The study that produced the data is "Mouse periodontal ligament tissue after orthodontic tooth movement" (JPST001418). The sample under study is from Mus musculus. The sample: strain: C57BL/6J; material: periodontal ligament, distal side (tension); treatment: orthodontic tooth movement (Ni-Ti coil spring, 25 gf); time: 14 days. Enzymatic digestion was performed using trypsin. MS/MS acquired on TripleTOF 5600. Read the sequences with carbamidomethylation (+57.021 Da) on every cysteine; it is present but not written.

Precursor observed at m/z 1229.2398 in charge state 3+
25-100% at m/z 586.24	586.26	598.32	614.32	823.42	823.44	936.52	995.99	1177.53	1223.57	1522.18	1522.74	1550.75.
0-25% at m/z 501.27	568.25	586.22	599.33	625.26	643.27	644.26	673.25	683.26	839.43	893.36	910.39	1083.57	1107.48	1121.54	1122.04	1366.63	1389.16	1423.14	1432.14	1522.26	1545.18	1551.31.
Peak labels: {"501.27": "y4", "598.32": "y5", "823.44": "y7", "936.52": "y8", "1083.57": "y9", "995.99": "y18++", "1121.54": "y21++", "1550.75": "y31++", "586.24": "b7", "643.27": "b8", "910.39": "b11", "1177.53": "b14", "568.25": "b7-H2O", "625.26": "b8-H2O", "1223.57": "parent-NH3+++", "1122.04": "y21++ M+1"}
Candidate: TGDSGPAGPP(ox)GP(ox)PGP(ox)PGPPGPPSGGYDFSFLPQPPQEK
Confidence in the match: speculative, 10%
Not ruled out: TGDSGPAGP(ox)PGPP(ox)GP(ox)PGPPGPPSGGYDFSFLPQPPQEK - speculative, 10%; TGDSGPAGP(ox)PGP(ox)PGPP(ox)GPPGPPSGGYDFSFLPQPPQEK - speculative, 10%; something unlisted - fair, 70%
Measured neutral mass: 3684.698 Da